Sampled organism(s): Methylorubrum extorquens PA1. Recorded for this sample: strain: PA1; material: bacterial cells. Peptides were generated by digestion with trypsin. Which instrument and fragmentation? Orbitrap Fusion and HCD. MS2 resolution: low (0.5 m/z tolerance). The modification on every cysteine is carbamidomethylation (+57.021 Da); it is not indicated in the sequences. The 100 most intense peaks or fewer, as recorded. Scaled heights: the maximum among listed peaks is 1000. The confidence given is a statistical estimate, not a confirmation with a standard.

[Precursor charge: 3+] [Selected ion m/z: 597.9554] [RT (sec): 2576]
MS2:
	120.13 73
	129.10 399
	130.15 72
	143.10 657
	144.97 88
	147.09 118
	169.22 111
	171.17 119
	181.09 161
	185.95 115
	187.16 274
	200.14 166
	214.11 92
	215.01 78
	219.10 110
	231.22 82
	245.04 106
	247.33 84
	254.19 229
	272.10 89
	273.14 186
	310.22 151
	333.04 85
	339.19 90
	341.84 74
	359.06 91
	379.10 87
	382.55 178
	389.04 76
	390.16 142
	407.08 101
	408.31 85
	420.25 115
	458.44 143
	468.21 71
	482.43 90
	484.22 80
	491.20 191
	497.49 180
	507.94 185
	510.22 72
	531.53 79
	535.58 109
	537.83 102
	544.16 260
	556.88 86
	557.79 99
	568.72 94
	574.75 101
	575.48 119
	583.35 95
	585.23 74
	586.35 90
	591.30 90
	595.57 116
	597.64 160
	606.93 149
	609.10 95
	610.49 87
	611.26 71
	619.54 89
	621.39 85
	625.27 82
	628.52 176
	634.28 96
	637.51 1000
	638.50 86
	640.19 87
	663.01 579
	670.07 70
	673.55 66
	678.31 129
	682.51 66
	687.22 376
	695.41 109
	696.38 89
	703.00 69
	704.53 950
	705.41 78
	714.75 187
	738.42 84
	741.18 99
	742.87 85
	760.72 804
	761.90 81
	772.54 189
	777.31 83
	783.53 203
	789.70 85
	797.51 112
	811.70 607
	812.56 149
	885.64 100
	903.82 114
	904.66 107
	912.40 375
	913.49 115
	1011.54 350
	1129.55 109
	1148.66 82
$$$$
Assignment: SGQFVGSDELGNKYYK, probability 0.99
Mods: none | Calculated monoisotopic mass: 1790.8475 Da | Precursor error: -1.8 ppm | Explained intensity: 25% | Bonds covered: 11 of 15 | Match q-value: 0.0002 | Neutral mass: 1790.844 Da
Interpreted peaks: 637.51 y11^2, 760.72 y13^2, 129.10 y1-H2O, 687.22 y12^2, 772.54 y6, 273.14 b3, 507.94 y8^2, 310.22 y2, 147.09 y1, 420.25 b4, 1129.55 y9, 885.64 y7, 609.10 y10^2, 583.35 y4-H2O, 144.97 b2, 120.13 Imm-F